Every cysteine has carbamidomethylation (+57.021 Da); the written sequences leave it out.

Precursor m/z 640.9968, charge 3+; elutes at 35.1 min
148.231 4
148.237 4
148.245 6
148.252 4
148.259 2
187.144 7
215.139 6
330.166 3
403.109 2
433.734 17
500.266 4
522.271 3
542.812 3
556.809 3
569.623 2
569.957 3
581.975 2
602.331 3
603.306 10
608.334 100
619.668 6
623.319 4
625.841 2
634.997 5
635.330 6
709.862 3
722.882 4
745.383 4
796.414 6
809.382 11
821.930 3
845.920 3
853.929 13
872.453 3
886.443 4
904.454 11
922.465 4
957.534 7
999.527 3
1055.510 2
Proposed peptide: ITDFGHSKILGETSLM[+15.9949]R
Reliability: high
Alternative assignments: none
Molecular formula: C83H137N23O27S; From protein: Serine/threonine-protein kinase Chk2 (CHEK2, O96017); Species: Homo sapiens; Stretches of unproven order: G5-H6, S7-K8, G11-E12, S14-R17
Explained peaks:
522.27: y4
623.32: y5
809.38: y7
922.47: y8
625.84: y11^2+
722.88: y13^2+
796.41: y14^2+
853.93: y15^2+
569.62: y15^3+
904.45: y16^2+
603.31: y16^3+
215.14: b2
330.17: b3
886.44: b8
999.53: b9
500.27: b9^2+
556.81: b10^2+
745.38: y7-CH4SO
821.93: y15-CH4SO^2+
872.45: y16-CH4SO^2+
187.14: a2
619.67: prec-CH4SO^3+
635.00: prec-H2O^3+
635.33: prec-NH3^3+
569.96: y15^3+ iso1

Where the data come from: The peptides result from digestion with trypsin. Recorded on Orbitrap Eclipse.